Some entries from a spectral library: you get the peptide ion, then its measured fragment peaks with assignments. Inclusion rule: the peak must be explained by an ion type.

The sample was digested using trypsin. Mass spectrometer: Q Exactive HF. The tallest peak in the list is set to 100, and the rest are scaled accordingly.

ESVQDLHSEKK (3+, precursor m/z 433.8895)
129.102   100 "y1-18"
147.113   33 "y1"
130.086   24 "y1-17"
491.283   20 "y4"
275.207   13 "y2"
484.246   11 "y8-17^2+"
467.220   11 "internal LHSE"
628.340   10 "y5"
199.071   8 "b2-18"
856.449   6 "y7"
314.674   6 "y5^2+"
366.176   6 "internal DLH"
Match confidence: 99%

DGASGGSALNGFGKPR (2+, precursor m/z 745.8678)
173.056   100 "b2"
272.172   88 "y2"
175.119   70 "y1"
775.414   67 "y7"
244.092   64 "b3"
661.379   54 "y6"
1247.635   42 "y13"
1046.575   40 "y10"
457.285   39 "y4"
1160.598   38 "y12"
888.500   33 "y8"
145.061   28 "a2"
1103.584   25 "y11"
120.081   23 "immonium F"
216.099   22 "a3"
Match confidence: 99%

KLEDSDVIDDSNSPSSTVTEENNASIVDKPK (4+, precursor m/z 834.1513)
787.376   100 "b7"
244.165   54 "y2"
688.315   52 "b6"
129.102   46 "y1-18"
900.469   42 "b8"
586.355   40 "y5"
372.261   40 "y3"
786.475   32 "y7"
487.289   25 "y4"
1445.719   25 "y13 iso1"
958.492   20 "y18^2+"
1444.728   19 "y13"
202.082   18 "internal SN"
971.555   18 "y9"
1015.490   18 "b9"
759.390   17 "a7"
1130.520   17 "b10"
857.514   17 "y8"
185.092   16 "internal SP"
699.439   16 "y6"
486.258   15 "b4"
226.155   15 "y2-18"
244.129   15 "internal DK"
203.067   14 "internal DS"
231.061   14 "internal DD"
769.371   14 "b7-18"
229.118   13 "internal ID"
373.173   13 "internal PSST"
185.056   12 "internal DS-18"
318.092   12 "internal DSD"
201.123   12 "internal TV"
173.129   12 "internal TV-28"
157.097   11 "internal SP-28"
Match confidence: 99%